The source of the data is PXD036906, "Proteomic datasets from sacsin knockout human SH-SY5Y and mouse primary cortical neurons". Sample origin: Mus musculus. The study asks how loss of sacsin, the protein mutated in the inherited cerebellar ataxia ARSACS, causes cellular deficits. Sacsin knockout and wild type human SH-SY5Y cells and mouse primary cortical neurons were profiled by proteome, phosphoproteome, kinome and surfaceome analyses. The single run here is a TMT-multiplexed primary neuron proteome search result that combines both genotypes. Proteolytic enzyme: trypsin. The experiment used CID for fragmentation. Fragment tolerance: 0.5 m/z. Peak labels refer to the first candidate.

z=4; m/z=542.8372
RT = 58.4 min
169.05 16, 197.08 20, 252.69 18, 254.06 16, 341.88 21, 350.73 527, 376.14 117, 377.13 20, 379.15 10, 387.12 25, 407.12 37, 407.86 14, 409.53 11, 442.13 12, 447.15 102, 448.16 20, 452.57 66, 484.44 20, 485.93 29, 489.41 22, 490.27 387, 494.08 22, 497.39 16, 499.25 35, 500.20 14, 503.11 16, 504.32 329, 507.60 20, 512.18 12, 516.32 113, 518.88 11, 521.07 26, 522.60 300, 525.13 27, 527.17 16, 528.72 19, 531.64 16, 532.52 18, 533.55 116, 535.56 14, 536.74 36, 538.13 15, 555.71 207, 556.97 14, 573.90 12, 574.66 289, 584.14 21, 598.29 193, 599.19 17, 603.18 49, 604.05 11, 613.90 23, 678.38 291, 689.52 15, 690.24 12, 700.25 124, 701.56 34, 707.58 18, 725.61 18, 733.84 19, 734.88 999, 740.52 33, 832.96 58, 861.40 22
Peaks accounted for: y1 (376.14) | y2 (447.15) | y3 (504.32) | y4 (603.18) | y5 (700.25) | y5^2 (350.73) | y6^2 (407.12) | b3^2 (387.12) | b8^2 (613.90) | b9^2 (678.38) | b10^2 (734.88) | b12^2 (832.96) | b13^2 (861.40) | y1 M+1 (377.13) | y2 M+1 (448.16) | y4 M+1 (604.05)
Assignment: [+229.1629]-SVK[+229.1629]PGEGLELPVGAK[+229.1629] (very strong)
Mods: a TMT 6/10/11-plex tag on the N-terminus, a TMT 6/10/11-plex tag on K3 and a TMT 6/10/11-plex tag on K15; Monoisotopic mass: 2167.3185 Da; Protein's organism: Mus musculus; Residues whose order the peaks leave open: S1-K3, P4-L8